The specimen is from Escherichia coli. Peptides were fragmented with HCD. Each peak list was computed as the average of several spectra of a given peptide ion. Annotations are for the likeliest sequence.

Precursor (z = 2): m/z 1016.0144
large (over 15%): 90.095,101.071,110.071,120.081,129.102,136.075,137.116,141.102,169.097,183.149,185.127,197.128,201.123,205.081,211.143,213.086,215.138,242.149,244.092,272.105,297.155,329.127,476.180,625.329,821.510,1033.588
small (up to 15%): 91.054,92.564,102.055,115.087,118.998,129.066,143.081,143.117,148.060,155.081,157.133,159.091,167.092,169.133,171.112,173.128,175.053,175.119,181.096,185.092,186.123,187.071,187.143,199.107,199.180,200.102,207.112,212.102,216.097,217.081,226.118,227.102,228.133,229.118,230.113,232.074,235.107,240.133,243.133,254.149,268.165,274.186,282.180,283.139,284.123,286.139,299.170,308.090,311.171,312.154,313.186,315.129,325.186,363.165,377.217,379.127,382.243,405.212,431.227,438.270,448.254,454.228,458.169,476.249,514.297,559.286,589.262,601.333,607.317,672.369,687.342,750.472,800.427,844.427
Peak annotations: a2 = 101.071; Imm-E = 102.055; b2 = 129.066; Imm-Y = 136.075; y1 = 148.060; y2-H2O = 187.071; y2 = 205.081; internal-ACG = 232.074; b3 = 242.149; internal-PAC = 272.105; internal-LPA = 282.180; internal-PAQ = 297.155; y3 = 308.090; internal-AQL = 313.186; internal-PACG = 329.127; internal-YAQ = 363.165; a4 = 377.217; y4 = 379.127; b4 = 405.212; a5 = 448.254; y5-H2O = 458.169; y5 = 476.180; b5 = 476.249; y6 = 589.262; internal-PAQLSQ = 625.329; b7-H2O = 687.342; b8-H2O = 800.427
ID: AGLYAQTLPAQLSQLPACGE (prob. 0.99)
Formula: C89H143N23O29S
Calculated mass: 2030.0143 Da
Protein: Ion-translocating oxidoreductase complex subunit G (rsxG, P77285)